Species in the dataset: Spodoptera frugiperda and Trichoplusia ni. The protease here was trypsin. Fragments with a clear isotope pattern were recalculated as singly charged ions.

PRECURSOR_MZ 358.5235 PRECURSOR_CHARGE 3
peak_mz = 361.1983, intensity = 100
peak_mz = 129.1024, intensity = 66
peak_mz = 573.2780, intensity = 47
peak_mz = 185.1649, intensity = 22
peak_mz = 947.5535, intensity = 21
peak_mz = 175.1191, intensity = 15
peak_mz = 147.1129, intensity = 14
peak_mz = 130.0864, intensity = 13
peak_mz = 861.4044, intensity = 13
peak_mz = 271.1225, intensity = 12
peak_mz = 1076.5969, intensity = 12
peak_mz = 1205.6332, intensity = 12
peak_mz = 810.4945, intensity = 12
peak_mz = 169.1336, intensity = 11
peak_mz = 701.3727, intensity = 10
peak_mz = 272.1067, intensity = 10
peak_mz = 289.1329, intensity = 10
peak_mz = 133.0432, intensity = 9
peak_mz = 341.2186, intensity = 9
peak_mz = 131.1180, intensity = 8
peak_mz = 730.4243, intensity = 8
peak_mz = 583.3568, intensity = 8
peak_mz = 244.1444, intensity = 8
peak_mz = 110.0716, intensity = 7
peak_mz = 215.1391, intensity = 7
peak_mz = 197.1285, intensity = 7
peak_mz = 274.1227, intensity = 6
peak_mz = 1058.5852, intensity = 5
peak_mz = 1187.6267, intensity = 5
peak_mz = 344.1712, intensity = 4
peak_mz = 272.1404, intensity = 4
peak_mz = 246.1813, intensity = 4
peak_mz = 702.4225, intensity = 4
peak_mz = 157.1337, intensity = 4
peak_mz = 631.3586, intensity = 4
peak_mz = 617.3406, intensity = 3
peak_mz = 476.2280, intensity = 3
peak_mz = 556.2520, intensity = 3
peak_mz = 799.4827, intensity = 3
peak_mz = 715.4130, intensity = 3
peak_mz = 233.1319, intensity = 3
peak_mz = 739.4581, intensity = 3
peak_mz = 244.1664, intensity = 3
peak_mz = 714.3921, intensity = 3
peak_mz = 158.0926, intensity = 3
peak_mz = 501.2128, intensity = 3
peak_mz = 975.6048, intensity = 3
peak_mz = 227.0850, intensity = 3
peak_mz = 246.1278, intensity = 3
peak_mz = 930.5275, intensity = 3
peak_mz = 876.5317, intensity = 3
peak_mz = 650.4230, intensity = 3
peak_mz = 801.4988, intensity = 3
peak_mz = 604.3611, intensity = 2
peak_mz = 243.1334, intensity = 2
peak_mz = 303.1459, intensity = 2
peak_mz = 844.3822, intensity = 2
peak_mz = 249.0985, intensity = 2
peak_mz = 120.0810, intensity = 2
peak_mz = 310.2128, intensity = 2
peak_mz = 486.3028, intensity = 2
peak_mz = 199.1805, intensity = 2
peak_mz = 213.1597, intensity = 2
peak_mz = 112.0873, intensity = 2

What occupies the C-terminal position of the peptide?
Arginine (R)

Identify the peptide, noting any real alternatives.
  VIC[Carbamidomethyl]KPDWR, secure

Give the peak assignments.
361.1983 [y2]; 573.2780 [y4]; 185.1649 [a2]; 175.1191 [y1]; 861.4044 [y6]; 701.3727 [y5]; 133.0432 [imm. C(cam)]; 344.1712 [y2-NH3]; 476.2280 [y3]; 556.2520 [y4-NH3]; 158.0926 [y1-NH3]; 501.2128 [internal-C[Carbamidomethyl]KPD]; 844.3822 [y6-NH3]; 213.1597 [b2]; 112.0873 [imm. R-NH3]

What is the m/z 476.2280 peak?
Ion y3 is the peak at m/z 476.2280: the last 3 residues (DWR), charge 1+.

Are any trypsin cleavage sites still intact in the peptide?
Missed sites: 0.

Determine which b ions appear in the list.
b2.

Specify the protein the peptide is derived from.
SFRICE_007217 (SFRICE_007217, A0A2H1VM78, Spodoptera frugiperda), residues 538 to 545 (other genes whose proteins hold it: 1).